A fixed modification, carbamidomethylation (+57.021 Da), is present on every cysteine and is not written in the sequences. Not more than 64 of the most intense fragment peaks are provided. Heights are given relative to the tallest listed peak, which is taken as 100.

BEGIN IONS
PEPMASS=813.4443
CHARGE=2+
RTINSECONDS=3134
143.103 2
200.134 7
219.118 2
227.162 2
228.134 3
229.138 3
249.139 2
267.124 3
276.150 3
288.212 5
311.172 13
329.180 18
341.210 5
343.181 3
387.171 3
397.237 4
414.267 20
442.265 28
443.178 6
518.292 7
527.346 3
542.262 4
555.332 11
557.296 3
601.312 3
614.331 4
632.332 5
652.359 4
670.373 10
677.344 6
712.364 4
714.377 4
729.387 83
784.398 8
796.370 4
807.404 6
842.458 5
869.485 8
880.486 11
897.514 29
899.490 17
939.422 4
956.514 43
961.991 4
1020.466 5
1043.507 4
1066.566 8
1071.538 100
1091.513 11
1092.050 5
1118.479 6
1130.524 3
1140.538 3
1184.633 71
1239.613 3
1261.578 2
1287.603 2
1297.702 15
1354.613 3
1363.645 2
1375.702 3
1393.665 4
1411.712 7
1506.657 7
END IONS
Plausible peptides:
1) LTNILDGGIPNTELR (confidence 99%)
PTMs: none | Error: -2.7 ppm | Cleavages seen: 9 of 14 | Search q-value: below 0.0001
Peak identities: 518.292 is y4+ | 632.332 is y5+ | 729.387 is y6+ | 842.458 is y7+ | 899.490 is y8+ | 956.514 is y9+ | 1071.538 is y10+ | 1184.633 is y11+ | 1297.702 is y12+ | 329.180 is b3+ | 442.265 is b4+ | 670.373 is b6+ | 897.514 is b9+ | 614.331 is y5-H2O+ | 712.364 is y6-NH3+ | 311.172 is b3-H2O+ | 652.359 is b6-H2O+ | 880.486 is b9-NH3+ | 414.267 is a4+ | 200.134 is internal NI-CO | 228.134 is internal NI

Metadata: Peptides were produced with trypsin as the protease.